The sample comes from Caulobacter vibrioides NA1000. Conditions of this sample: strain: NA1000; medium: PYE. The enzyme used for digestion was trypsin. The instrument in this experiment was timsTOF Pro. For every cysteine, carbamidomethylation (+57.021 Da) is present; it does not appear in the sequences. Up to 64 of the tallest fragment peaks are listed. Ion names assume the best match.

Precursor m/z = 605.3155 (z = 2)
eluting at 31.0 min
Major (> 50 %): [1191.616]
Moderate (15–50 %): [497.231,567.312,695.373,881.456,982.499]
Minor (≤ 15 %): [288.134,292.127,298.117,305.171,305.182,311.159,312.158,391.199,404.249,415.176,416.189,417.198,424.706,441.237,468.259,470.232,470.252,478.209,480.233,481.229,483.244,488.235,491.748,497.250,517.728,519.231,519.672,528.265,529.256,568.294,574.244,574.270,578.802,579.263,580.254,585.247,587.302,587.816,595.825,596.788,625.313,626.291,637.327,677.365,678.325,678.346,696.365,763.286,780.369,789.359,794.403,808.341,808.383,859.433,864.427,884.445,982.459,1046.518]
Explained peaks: 982.499 (y8), 881.456 (y7), 567.312 (y5), 695.373 (y6), 305.182 (y3), 789.359 (b6-NH3), 678.346 (y6-NH3), 312.158 (b3-NH3), 404.249 (y4), 677.365 (y6-H2O), 626.291 (b5-NH3), 441.237 (y7 2+), 491.748 (y8 2+), 625.313 (b5-H2O), 864.427 (y7-NH3), 478.209 (internal-WQY), 497.250 (b4-H2O), 391.199 (internal-QYV), 483.244 (y8-NH3 2+)
Leading candidate: QVTWQYVTGK (prob. 99%)
Chemical formula: C56H84N14O16
Precursor error: -2.1 ppm
Explained intensity: 37%
Bonds covered: 6 of 9
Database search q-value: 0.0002
Taxon: Caulobacter vibrioides
Order not fixed by the main ion series: Q1-V2, T8-K10